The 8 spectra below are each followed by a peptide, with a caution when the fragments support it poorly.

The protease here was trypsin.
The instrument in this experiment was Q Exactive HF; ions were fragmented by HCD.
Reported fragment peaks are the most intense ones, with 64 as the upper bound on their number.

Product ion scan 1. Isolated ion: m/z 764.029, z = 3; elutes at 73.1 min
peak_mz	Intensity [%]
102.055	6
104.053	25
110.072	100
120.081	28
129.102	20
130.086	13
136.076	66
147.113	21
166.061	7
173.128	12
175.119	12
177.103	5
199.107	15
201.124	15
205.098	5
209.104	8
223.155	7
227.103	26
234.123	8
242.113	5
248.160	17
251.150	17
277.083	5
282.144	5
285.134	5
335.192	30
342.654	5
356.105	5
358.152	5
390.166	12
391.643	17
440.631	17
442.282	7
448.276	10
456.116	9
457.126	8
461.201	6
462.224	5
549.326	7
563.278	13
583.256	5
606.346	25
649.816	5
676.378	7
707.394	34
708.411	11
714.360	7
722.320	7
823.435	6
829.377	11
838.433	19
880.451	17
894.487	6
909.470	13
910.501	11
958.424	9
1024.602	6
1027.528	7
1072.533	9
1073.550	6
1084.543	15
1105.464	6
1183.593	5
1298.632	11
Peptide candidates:
1. HFGATSLDEM(+15.99)VGFGFLTSAER picked at isotope +2 | 99%
Modified residues: oxidation on M10
Calculated mass: 2287.0579 Da
Share of listed intensity explained: 33%
Order taken from the database: H1-F2, G3-L7, F15-L16, S18-E20
Fragment matches:
102.055 imm E
104.053 imm M
110.072 imm H
120.081 imm F
175.119 y1
282.144 y5²⁺
285.134 b2
462.224 y4
563.278 y5
583.256 b6-H2O
714.360 b7
823.435 y7
829.377 b8
880.451 y8
958.424 b9
1027.528 y9
1084.543 y10
1105.464 b10
1183.593 y11

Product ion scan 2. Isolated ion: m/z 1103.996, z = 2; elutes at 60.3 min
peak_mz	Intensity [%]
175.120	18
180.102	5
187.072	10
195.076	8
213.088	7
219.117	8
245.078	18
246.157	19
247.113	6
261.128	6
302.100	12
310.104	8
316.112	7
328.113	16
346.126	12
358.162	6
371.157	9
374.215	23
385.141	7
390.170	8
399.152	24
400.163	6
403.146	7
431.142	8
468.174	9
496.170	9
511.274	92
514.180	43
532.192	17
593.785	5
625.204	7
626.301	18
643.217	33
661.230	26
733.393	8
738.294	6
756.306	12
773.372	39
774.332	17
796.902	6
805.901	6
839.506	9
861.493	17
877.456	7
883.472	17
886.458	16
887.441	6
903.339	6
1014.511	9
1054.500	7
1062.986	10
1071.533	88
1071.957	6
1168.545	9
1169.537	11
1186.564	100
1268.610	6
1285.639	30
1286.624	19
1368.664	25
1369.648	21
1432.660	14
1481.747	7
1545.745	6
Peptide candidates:
1. ETDADEIM(+15.99)VN(+0.98)GQIFDHQAR picked at isotope +1 | 90%
Modified residues: oxidation on M8 and deamidation on N10
Calculated mass: 2204.9644 Da
Share of listed intensity explained: 79%
Order taken from the database: E1-D3, A4-D5
Fragment matches:
175.120 y1
187.072 int(DA)
213.088 b2-H2O
219.117 int(M(+15.99)V-CO)
245.078 int(DE)
246.157 y2
247.113 int(M(+15.99)V)
261.128 int(IM(+15.99))
302.100 int(DAD)
316.112 int(ADE)
328.113 b3-H2O
346.126 b3
358.162 int(DEI)
374.215 y3
390.170 int(EIM(+15.99))
399.152 b4-H2O
400.163 int(FDH)
403.146 int(TDAD)
431.142 int(DADE)
511.274 y4
514.180 b5-H2O
532.192 b5
593.785 y10²⁺
626.301 y5
643.217 b6-H2O
661.230 b6
756.306 b7-H2O
773.372 y6
886.458 y7
903.339 b8-H2O
1014.511 y8
1054.500 y9-NH3
1071.533 y9
1168.545 y10-H2O
1169.537 y10-NH3
1186.564 y10
1268.610 y11-NH3
1285.639 y11
1368.664 y12-CH4SO
1432.660 y12
1481.747 y13-CH4SO
1545.745 y13

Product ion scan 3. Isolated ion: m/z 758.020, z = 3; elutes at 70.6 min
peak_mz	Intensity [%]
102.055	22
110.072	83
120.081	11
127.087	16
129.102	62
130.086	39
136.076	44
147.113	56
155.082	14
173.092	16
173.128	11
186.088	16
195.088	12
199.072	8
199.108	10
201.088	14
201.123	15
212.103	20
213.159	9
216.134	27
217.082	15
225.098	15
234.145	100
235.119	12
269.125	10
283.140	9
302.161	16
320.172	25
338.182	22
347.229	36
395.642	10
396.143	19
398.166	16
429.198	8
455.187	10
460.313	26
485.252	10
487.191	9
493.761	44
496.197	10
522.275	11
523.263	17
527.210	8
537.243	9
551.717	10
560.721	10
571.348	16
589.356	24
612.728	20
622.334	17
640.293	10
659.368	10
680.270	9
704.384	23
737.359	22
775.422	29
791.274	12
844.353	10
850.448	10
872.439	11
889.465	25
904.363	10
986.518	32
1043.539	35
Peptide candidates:
1. AEYTPHVDTGDYIIVLNADK with a calcium ion in place of two protons (+37.947 Da) (unlocalised) | 25%
Fragment matches:
102.055 imm E
110.072 imm H
129.102 y1-H2O
130.086 y1-NH3
136.076 imm Y
147.113 y1
173.092 a2
201.088 b2
612.728 b11²⁺
659.368 y6

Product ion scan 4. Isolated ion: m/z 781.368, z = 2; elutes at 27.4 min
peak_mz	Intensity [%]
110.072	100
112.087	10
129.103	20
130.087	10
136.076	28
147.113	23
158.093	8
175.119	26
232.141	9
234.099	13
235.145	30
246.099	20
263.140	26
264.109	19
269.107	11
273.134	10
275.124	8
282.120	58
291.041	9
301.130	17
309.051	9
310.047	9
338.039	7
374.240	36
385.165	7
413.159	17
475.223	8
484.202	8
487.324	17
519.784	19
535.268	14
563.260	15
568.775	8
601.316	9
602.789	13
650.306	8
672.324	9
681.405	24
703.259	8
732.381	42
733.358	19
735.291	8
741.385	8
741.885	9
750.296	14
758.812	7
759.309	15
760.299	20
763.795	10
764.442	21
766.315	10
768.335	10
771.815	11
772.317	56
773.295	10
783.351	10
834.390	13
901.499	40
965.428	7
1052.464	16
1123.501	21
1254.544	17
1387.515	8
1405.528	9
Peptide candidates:
1. VYYHHT(+79.97)GHIGGIK | 98%
Modified residues: phosphorylation on T6
Calculated mass: 1560.7239 Da
Share of listed intensity explained: 49%
Order taken from the database: V1-Y2, H5-T6, G7-H8, G10-I12
Fragment matches:
110.072 imm H
129.103 y1-H2O
130.087 y1-NH3
136.076 imm Y
147.113 y1
235.145 a2
263.140 b2
273.134 int(YH-CO)
275.124 int(HH)
301.130 int(YH)
374.240 y4
487.324 y5
519.784 y10-H3PO4²⁺
535.268 a4
563.260 b4
568.775 y10²⁺
601.316 y11-H3PO4²⁺
602.789 b11-H3PO4²⁺
650.306 y11²⁺
681.405 y7
732.381 precursor-H3PO4²⁺
764.442 y8-H3PO4
783.351 b6-H3PO4
901.499 y9-H3PO4

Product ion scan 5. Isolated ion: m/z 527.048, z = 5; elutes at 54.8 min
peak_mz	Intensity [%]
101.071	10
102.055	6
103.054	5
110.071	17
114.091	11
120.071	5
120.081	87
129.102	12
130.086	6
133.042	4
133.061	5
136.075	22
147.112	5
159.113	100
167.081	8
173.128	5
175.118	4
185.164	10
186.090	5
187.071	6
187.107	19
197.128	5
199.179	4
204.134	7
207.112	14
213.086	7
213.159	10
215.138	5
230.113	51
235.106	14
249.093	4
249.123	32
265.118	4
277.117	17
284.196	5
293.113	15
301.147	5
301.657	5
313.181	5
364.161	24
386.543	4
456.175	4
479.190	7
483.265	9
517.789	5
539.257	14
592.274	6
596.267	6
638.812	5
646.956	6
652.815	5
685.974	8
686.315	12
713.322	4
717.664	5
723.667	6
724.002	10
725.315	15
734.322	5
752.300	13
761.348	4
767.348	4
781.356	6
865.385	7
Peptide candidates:
1. SVFELTQQHHHDH(+57.02)LIC(+57.02)LDC(+57.02)GK | 20%
2. SVFELTQQHHH(+57.02)DHLIC(+57.02)LDC(+57.02)GK | 20%
3. SVFELTQQHH(+57.02)HDHLIC(+57.02)LDC(+57.02)GK | 20%
4. SVFELTQQH(+57.02)HHDHLIC(+57.02)LDC(+57.02)GK | 10%
Too few site-determining ions to place the modification firmly.
Fragment matches for the first candidate:
101.071 imm Q
102.055 imm E
110.071 imm H
120.081 imm F
129.102 y1-H2O
130.086 y1-NH3
133.042 imm C(cam)
147.112 y1
159.113 a2
187.107 b2
197.128 int(LT-H2O)
204.134 y2
215.138 int(LT)
230.113 int(TQ)
249.123 int(FE-CO)
277.117 int(FE)
364.161 y3
479.190 y4
592.274 y5
685.974 y16³⁺
686.315 y16³⁺ 13C
723.667 y17³⁺
724.002 y17³⁺ 13C
752.300 y6
781.356 y12²⁺
865.385 y7

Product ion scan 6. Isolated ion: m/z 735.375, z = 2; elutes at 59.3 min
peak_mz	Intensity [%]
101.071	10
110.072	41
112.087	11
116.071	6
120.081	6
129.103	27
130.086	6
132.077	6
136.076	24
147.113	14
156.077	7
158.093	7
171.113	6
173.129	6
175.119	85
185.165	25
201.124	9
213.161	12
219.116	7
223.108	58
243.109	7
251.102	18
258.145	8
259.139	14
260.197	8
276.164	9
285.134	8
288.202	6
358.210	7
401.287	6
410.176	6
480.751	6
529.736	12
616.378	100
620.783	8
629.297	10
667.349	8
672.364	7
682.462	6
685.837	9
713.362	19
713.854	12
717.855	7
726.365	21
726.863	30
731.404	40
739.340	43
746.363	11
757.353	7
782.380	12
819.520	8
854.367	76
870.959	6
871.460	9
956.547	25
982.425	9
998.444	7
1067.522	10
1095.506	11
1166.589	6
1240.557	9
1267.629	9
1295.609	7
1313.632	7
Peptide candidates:
1. VLNQFDDAGIVTR + a sodium ion in place of a proton (+21.982 Da) (site open) | 90%
Fragment matches:
101.071 imm Q
112.087 imm R-NH3
120.081 imm F
158.093 y1-NH3
171.113 int(GI)
173.129 int(VT-CO)
175.119 y1
185.165 a2
201.124 int(VT)
213.161 b2
243.109 int(NQ)
259.139 y2-NH3
276.164 y2
358.210 y3-NH3
616.378 y6
620.783 y11-NH3²⁺
629.297 y11²⁺
685.837 y12²⁺
726.365 precursor-H2O²⁺
726.863 precursor-NH3²⁺
731.404 y7
739.340 b6
854.367 b7
982.425 b9
1095.506 b10
1240.557 y11-NH3

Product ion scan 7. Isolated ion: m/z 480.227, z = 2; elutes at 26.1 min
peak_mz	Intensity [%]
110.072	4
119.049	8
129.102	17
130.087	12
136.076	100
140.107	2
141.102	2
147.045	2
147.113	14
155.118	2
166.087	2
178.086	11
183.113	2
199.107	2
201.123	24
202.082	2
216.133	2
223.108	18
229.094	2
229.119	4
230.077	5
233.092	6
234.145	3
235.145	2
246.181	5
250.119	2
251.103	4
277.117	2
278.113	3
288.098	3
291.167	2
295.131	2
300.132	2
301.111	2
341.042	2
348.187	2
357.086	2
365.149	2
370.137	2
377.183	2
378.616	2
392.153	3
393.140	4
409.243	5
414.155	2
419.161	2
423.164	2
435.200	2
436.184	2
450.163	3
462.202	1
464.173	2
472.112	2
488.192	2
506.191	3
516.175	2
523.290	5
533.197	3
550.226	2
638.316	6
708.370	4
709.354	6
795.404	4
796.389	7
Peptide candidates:
1. YSAN(+0.98)NYVK | 85%
2. YSANN(+0.98)YVK | 15%
Too few site-determining ions to place the modification firmly.
Modified residues: deamidation on N4
Calculated mass: 958.4396 Da
Share of listed intensity explained: 63%
Order taken from the database: none
Fragment matches for the first candidate:
129.102 y1-H2O
130.087 y1-NH3
136.076 imm Y
147.113 y1
202.082 int(N(+0.98)N-CO)
223.108 a2
230.077 int(N(+0.98)N)
233.092 b2-H2O
246.181 y2
250.119 int(NY-CO)
251.103 b2
278.113 int(NY)
377.183 int(NYV)
393.140 int(N(+0.98)NY)
409.243 y3
419.161 b4-H2O
523.290 y4
533.197 b5-H2O
638.316 y5
709.354 y6
796.389 y7

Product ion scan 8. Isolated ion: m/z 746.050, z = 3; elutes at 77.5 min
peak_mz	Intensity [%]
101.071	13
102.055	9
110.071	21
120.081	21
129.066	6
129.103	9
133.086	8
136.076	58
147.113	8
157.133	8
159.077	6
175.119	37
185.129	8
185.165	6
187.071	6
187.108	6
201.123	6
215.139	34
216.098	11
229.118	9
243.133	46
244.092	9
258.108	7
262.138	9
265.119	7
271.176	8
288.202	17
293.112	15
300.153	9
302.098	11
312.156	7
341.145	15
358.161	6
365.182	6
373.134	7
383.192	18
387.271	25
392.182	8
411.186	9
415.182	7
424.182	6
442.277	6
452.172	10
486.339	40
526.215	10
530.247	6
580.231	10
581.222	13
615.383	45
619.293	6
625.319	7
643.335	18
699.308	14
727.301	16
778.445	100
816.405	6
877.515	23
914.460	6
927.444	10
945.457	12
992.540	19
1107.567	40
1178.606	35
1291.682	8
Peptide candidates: no reliable match